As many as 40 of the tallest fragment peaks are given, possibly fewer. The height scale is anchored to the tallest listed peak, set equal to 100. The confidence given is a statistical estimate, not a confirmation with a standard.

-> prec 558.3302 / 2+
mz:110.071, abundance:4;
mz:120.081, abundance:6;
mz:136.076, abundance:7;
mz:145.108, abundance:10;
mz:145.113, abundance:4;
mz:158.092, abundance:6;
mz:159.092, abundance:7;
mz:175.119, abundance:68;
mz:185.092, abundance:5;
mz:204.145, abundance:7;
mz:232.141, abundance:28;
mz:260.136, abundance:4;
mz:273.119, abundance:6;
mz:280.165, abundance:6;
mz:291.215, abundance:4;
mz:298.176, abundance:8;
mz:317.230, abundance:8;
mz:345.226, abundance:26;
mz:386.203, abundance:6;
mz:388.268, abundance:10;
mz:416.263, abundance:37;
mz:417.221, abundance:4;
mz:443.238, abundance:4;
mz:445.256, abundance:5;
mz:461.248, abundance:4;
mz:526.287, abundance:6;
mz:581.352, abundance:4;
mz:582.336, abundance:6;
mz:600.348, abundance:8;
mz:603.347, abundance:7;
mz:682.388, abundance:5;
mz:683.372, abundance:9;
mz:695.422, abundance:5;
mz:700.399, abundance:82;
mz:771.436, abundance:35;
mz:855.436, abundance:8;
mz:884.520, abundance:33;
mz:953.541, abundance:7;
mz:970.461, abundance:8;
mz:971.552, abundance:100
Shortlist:
* [iTRAQ4plex]-SLAPSILDR: 99%
Modifications: an iTRAQ 4-plex tag on the N-terminus
Molecular formula: C46[13C]3H86N13[15N]O15
Precursor mass error: -0.9 ppm
Matched intensity: 70%
From protein: Protein kish-A (Tmem167a, Q9CR64)
Neutral mass: 1114.646 Da
Stretches of unproven order: I6-D8
Ions assigned: 145.108 (tag ion), 158.092 (y1-NH3), 175.119 (y1), 185.092 (internal PS), 204.145 (a1), 232.141 (b1), 273.119 (y2-NH3), 280.165 (internal PSI-H2O), 298.176 (internal PSI), 317.230 (a2), 345.226 (b2), 386.203 (y3-NH3), 388.268 (a3), 416.263 (b3), 526.287 (internal PSILD), 582.336 (b5-H2O), 600.348 (b5), 603.347 (y5), 682.388 (y6-H2O), 683.372 (y6-NH3), 695.422 (b6-H2O), 700.399 (y6), 771.436 (y7), 884.520 (y8)

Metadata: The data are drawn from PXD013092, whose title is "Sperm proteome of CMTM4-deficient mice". Species: Mus musculus. The sample: material: sperm; itraq mix: Cmtm4 knockout and wild type. The protease here was trypsin. The data come from Q Exactive.